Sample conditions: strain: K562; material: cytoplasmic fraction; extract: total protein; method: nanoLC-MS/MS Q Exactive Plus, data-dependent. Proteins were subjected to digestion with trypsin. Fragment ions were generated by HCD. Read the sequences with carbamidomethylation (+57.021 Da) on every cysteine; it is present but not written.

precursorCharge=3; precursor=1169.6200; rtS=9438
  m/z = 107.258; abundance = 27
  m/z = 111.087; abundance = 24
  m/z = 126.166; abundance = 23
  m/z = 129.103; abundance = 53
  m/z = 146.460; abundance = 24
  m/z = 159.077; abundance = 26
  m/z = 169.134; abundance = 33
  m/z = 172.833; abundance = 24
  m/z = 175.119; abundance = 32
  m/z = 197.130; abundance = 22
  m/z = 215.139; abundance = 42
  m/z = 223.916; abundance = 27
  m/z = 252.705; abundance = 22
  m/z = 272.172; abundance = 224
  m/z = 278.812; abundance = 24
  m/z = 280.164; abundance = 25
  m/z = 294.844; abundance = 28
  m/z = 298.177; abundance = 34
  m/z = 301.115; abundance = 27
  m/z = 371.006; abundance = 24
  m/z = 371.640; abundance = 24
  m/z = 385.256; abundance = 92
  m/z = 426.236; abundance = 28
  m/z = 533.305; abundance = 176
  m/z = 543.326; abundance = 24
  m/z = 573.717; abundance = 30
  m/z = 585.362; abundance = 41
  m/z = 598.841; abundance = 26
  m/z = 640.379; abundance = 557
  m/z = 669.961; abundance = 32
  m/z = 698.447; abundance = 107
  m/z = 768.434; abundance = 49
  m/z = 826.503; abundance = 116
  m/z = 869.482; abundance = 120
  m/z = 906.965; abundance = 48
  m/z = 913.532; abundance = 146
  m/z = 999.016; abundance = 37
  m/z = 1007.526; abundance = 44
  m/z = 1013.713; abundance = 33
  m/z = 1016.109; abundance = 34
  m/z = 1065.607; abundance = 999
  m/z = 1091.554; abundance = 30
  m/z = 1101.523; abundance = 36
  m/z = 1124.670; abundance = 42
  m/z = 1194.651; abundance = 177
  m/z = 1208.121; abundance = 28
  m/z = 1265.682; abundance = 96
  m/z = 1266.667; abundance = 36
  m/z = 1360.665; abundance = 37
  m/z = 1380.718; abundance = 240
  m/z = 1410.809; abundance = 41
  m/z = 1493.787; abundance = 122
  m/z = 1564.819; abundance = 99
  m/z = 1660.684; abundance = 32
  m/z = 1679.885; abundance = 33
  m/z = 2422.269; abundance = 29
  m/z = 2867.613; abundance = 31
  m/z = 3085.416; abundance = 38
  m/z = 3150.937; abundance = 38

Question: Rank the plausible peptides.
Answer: TLIKEIQSPLSSICDGSIALDAEPVTQPASLPR, 99%

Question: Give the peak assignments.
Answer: [(175.119, "y1"), (272.172, "y2"), (385.256, "y3"), (543.326, "y5"), (640.379, "y6"), (768.434, "y7"), (869.482, "y8"), (1065.607, "y10"), (533.305, "y10 2+"), (1194.651, "y11"), (1265.682, "y12"), (1380.718, "y13"), (1493.787, "y14"), (1564.819, "y15"), (215.139, "b2"), (585.362, "b5"), (698.447, "b6"), (826.503, "b7"), (913.532, "b8"), (1410.809, "b13"), (1007.526, "b19 2+"), (426.236, "y8-H2O 2+"), (197.130, "b2-H2O"), (906.965, "b17-NH3 2+"), (999.016, "b19-NH3 2+"), (159.077, "int. AS"), (280.164, "int. SPL-H2O"), (298.177, "int. SPL")]

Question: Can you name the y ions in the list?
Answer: y1, y2, y3, y5, y6, y7, y8, y10, y11, y12, y13, y14 and y15.

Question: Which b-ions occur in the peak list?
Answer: b2, b5, b6, b7, b8, b13 and b19.